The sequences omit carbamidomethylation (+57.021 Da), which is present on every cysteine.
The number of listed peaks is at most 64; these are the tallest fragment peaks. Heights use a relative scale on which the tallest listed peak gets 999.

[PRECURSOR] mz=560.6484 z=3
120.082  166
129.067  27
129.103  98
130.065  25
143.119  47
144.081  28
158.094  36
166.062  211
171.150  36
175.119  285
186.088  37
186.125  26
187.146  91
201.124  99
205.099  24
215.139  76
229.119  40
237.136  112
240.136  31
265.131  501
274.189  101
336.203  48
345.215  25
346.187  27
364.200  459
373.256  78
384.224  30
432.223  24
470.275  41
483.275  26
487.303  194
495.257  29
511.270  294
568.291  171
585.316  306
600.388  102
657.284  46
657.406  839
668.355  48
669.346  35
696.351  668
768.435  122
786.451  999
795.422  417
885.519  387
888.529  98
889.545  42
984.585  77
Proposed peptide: [+27.9949]-HVVFGQVVEGLNVVR
ID confidence: 0.90
PTMs: formylation on the N-terminus | Elemental formula: C76H122N22O21 | Calculated monoisotopic mass: 1678.9155 Da | Error: +4.7 ppm | Cleavages seen: 14 of 14 | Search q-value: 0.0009 | Neutral mass: 1678.923 Da | Residues the ladder does not order: none
Peak assignments:
120.082  166 "imm. F"
129.067  27 "unassigned"
129.103  98 "unassigned"
130.065  25 "unassigned"
143.119  47 "unassigned"
144.081  28 "unassigned"
158.094  36 "y1-NH3+"
166.062  211 "b1+"
171.150  36 "unassigned"
175.119  285 "y1+"
186.088  37 "internal-GQ"
186.125  26 "unassigned"
187.146  91 "unassigned"
201.124  99 "internal-VE-CO"
205.099  24 "internal-FG"
215.139  76 "unassigned"
229.119  40 "internal-VE"
237.136  112 "a2+"
240.136  31 "unassigned"
265.131  501 "b2+"
274.189  101 "y2+"
336.203  48 "a3+"
345.215  25 "unassigned"
346.187  27 "b3-H2O+"
364.200  459 "b3+"
373.256  78 "y3+"
384.224  30 "internal-GQVV"
432.223  24 "internal-VFGQ"
470.275  41 "y4-NH3+"
483.275  26 "a4+"
487.303  194 "y4+"
495.257  29 "unassigned"
511.270  294 "b4+"
568.291  171 "b5+"
585.316  306 "unassigned"
600.388  102 "y5+"
657.284  46 "unassigned"
657.406  839 "y6+"
668.355  48 "a6+"
669.346  35 "unassigned"
696.351  668 "b6+"
768.435  122 "y7-H2O+"
786.451  999 "y7+"
795.422  417 "b7+"
885.519  387 "y8+"
888.529  98 "unassigned"
889.545  42 "unassigned"
984.585  77 "y9+"

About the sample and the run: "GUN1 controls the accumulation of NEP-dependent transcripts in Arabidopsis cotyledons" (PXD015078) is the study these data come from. This sample is of Arabidopsis thaliana origin. Conditions of this sample: strain: Col-0; genotype: wild type; material: seedlings (cotyledons); treatment: none (no lincomycin); time: 6 days after sowing; extract: soluble protein fraction. The peptides come from proteins digested with trypsin. The instrument used was Q Exactive.